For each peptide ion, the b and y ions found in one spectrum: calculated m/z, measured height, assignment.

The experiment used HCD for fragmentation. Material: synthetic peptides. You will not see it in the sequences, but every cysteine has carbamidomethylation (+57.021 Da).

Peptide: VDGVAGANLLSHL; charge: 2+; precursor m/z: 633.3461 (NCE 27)
215.103|15 (b2);
269.161|7 (y2);
272.124|51 (b3);
356.193|14 (y3);
371.193|22 (b4);
442.230|9 (b5);
448.253|5 (y9²⁺);
469.277|9 (y4);
497.788|1 (y10²⁺);
499.251|1 (b6);
526.298|4 (y11²⁺);
567.799|2 (b12²⁺);
570.288|2 (b7);
582.361|4 (y5);
583.812|2 (y12²⁺);
696.404|12 (y6);
767.441|9 (y7);
797.415|2 (b9);
824.462|61 (y8);
895.500|100 (y9);
994.568|4 (y10);
1051.589|14 (y11);
1166.616|7 (y12)

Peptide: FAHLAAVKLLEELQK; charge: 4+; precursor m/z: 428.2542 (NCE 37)
147.113|34 (y1);
178.589|2 (b3²⁺);
275.171|29 (y2);
356.172|100 (b3);
388.255|25 (y3);
469.256|24 (b4);
476.292|8 (b9²⁺);
500.806|10 (y8²⁺);
517.298|22 (y4);
540.293|24 (b5);
611.330|38 (b6);
621.377|3 (y11²⁺);
646.341|30 (y5);
710.398|35 (b7);
759.425|38 (y6);
838.493|4 (b8);
872.509|34 (y7);
1000.604|11 (y8)

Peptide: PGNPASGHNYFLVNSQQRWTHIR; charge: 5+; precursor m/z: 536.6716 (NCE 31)
155.081|9 (b2);
175.119|12 (y1);
269.124|20 (b3);
288.203|3 (y2);
359.667|2 (b8²⁺);
366.177|4 (b4);
404.551|2 (y9³⁺);
416.688|21 (b9²⁺);
425.262|3 (y3);
437.214|2 (b5);
442.566|2 (y10³⁺);
498.220|41 (b10²⁺);
498.778|4 (y7²⁺);
524.246|2 (b6);
526.310|3 (y4);
562.306|1 (y13³⁺);
562.807|9 (y8²⁺);
571.754|27 (b11²⁺);
581.268|1 (b7);
606.323|31 (y9²⁺);
628.296|9 (b12²⁺);
663.345|100 (y10²⁺);
677.831|1 (b13²⁺);
700.361|2 (y16³⁺);
712.389|3 (y5);
712.879|38 (y11²⁺);
748.379|3 (y18³⁺);
769.421|12 (y12²⁺);
772.058|3 (y19³⁺);
804.409|3 (y20³⁺);
832.370|2 (b9);
842.955|7 (y13²⁺);
924.487|2 (y14²⁺);
981.508|2 (y15²⁺);
995.433|2 (b10);
1142.501|2 (b11)